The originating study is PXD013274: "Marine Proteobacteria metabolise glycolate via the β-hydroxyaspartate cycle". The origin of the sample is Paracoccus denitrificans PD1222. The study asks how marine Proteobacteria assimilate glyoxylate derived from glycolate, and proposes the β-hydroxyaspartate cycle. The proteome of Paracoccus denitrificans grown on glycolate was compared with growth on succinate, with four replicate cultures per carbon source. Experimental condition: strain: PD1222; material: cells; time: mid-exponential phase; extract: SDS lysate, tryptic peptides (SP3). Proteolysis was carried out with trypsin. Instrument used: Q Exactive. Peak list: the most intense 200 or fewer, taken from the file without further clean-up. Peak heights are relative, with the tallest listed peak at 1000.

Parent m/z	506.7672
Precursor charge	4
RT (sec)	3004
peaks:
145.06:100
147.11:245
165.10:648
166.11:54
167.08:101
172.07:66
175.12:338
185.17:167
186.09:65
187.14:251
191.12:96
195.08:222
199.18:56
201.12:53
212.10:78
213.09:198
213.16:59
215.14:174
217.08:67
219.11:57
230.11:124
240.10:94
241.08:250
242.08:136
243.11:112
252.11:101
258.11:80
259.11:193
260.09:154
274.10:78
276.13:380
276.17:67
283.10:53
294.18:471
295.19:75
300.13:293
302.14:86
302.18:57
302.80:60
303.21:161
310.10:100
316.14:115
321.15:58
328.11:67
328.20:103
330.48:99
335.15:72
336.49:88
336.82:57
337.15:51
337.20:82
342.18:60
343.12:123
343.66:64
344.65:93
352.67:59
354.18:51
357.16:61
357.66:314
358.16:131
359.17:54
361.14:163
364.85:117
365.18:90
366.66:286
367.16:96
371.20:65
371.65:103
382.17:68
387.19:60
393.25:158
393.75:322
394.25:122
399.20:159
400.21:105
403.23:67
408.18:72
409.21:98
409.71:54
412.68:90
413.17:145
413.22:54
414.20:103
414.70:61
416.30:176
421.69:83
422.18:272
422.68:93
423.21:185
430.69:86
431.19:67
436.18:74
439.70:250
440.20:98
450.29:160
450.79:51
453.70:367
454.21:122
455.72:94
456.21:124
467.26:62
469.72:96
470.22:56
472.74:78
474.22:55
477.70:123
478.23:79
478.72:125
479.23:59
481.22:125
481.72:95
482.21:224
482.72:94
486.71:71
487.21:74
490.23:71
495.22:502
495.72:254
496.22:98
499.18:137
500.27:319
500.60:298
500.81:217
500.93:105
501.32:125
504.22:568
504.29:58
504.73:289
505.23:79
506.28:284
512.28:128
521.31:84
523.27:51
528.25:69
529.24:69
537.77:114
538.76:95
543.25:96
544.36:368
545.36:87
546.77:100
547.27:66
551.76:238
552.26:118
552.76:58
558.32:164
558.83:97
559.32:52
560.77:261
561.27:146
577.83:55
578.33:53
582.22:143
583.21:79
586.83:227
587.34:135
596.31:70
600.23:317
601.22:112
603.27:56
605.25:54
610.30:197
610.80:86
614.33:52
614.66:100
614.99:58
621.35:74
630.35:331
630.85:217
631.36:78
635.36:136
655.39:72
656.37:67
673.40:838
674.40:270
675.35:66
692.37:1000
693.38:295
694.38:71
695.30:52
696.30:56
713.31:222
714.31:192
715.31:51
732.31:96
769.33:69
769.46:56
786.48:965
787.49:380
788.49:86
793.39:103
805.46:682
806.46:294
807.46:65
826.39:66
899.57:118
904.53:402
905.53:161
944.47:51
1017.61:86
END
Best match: FQGGHNAGHTLVIGNQVFK
Posterior probability: 0.99
Competing matches: none
Mods: none
Calculated mass: 2023.0388 Da
Precursor error: +0.4 ppm
Cleavages seen: 12 of 18
Source protein: Adenylosuccinate synthetase (purA, A1AZM1)
Precursor neutral mass: 2023.040 Da
Order not shown by the fragments: F1-Q2, G3-G8
Assigned peaks:
y1: 147.11
internal QGG: 243.11
internal GGH: 252.11
b2-NH3: 259.11
b2: 276.13
y2-H2O: 276.17
y2: 294.18
y2 isotope: 295.19
internal GNQ: 300.13
b9 3+: 302.80
b10 3+: 336.49
b10 3+ isotope: 336.82
b10 3+ 2nd isotope: 337.15
internal NQV: 342.18
y3: 393.25
internal GNQV: 399.20
y7 2+: 403.23
internal IGNQ: 413.22
b9 2+: 453.70
b9 2+ isotope: 454.21
b10-H2O 2+: 495.22
b10-H2O 2+ isotope: 495.72
b10-H2O 2+ 2nd isotope: 496.22
b10 2+: 504.22
y4-NH3: 504.29
b10 2+ isotope: 504.73
b10 2+ 2nd isotope: 505.23
y4: 521.31
b11-H2O 2+: 551.76
b11-H2O 2+ isotope: 552.26
b11-H2O 2+ 2nd isotope: 552.76
b11 2+: 560.77
b11 2+ isotope: 561.27
b12 2+: 610.30
b12 2+ isotope: 610.80
y5: 635.36
y6-NH3: 675.35
y6: 692.37
y6 isotope: 693.38
y6 2nd isotope: 694.38
b7-NH3: 695.30
b8: 769.33
y7: 805.46
y7 isotope: 806.46
y7 2nd isotope: 807.46
y8: 904.53
y8 isotope: 905.53
y9: 1017.61